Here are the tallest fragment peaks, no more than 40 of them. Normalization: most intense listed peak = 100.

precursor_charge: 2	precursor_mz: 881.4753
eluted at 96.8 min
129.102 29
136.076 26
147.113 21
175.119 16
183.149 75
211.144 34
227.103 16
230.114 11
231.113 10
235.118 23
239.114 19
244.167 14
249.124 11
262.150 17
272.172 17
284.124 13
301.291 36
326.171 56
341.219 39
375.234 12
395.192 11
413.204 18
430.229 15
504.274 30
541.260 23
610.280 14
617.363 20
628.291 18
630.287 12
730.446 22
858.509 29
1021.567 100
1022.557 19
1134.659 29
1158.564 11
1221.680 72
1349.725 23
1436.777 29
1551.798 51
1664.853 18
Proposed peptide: PLDSQSIYQLIEISR (99%)
Modified residues: none
Molecular formula: C78H128N20O26
Calculated mass: 1760.9309 Da
Precursor mass error: +2.9 ppm
Explained intensity: 70%
Bond coverage: 14 of 14
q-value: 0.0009
Species: Homo sapiens
Labelled peaks: 136.076 (immonium Y), 175.119 (y1), 183.149 (a2), 211.144 (b2), 262.150 (y2), 326.171 (b3), 375.234 (y3), 395.192 (b4-H2O), 413.204 (b4), 504.274 (y4), 541.260 (b5), 610.280 (b6-H2O), 617.363 (y5), 628.291 (b6), 730.446 (y6), 858.509 (y7), 1021.567 (y8), 1134.659 (y9), 1221.680 (y10), 1349.725 (y11), 1436.777 (y12), 1551.798 (y13), 1664.853 (y14)

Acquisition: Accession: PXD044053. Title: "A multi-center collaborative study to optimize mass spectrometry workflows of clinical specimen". Source organism: Homo sapiens. Protease used: trypsin. Ions fragmented via HCD.